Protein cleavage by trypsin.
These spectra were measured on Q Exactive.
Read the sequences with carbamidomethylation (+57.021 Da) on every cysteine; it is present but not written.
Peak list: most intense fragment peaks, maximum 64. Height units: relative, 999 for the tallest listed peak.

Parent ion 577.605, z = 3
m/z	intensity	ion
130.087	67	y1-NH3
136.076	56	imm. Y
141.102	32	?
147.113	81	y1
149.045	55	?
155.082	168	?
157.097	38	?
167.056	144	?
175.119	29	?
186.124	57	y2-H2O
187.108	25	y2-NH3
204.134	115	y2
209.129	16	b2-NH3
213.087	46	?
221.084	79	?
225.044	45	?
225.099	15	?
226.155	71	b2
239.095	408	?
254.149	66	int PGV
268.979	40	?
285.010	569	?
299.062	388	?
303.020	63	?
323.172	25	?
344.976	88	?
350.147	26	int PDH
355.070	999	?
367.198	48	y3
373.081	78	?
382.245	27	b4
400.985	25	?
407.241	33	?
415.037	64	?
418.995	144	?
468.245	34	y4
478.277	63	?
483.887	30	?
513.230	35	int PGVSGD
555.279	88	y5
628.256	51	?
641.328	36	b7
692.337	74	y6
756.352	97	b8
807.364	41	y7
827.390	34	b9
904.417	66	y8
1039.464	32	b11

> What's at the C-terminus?
Lysine, written K.

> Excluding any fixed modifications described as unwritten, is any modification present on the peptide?
No, none.

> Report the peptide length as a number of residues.
The peptide is 17 residues long.

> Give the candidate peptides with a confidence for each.
KPGVSGDDAPDHSTYGK - almost certain

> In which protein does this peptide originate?
protein kinase C (PRKCD, F7CQM8), residues 345 to 361.

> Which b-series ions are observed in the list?
b2, b4, b7, b8, b9 and b11.